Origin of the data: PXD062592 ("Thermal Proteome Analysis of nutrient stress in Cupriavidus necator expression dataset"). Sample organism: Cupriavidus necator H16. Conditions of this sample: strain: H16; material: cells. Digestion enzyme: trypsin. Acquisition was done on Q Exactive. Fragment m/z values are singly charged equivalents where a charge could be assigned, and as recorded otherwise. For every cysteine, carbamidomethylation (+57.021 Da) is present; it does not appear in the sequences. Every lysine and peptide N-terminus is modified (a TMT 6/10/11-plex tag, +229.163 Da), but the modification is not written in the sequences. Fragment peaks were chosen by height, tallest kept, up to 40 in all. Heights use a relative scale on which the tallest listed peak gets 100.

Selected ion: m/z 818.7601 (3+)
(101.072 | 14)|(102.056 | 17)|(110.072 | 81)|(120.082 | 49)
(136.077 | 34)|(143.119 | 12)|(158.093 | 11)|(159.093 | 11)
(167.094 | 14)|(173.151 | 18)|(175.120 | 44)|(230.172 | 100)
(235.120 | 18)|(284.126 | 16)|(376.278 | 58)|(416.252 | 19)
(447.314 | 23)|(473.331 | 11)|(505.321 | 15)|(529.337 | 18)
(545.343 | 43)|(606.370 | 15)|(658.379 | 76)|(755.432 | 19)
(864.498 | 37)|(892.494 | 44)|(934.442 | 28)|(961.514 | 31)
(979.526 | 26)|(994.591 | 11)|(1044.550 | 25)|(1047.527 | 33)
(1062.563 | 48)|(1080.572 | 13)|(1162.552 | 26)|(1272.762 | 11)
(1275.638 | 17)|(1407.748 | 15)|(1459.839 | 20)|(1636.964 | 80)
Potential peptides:
1) WIEPHSTVLDLGCGDGSLLR | confident, 99%
PTMs: only the fixed ones
Explained intensity: 64%
Bonds covered: 13 of 19
Taxon: Cupriavidus necator
Order not fixed by the main ion series: G12-D15, G16-L19
Peak assignments: 175.120 y1, 545.343 y5, 934.442 y9, 1047.527 y10, 1162.552 y11, 1275.638 y12, 416.252 b1, 529.337 b2, 658.379 b3, 755.432 b4, 892.494 b5, 979.526 b6, 1080.572 b7, 1407.748 b10, 158.093 y1-NH3, 961.514 b6-H2O, 1062.563 b7-H2O, 864.498 a5, 235.120 internal PH, 102.056 immonium E, 110.072 immonium H, 159.093 immonium W, 230.172 cleaved tag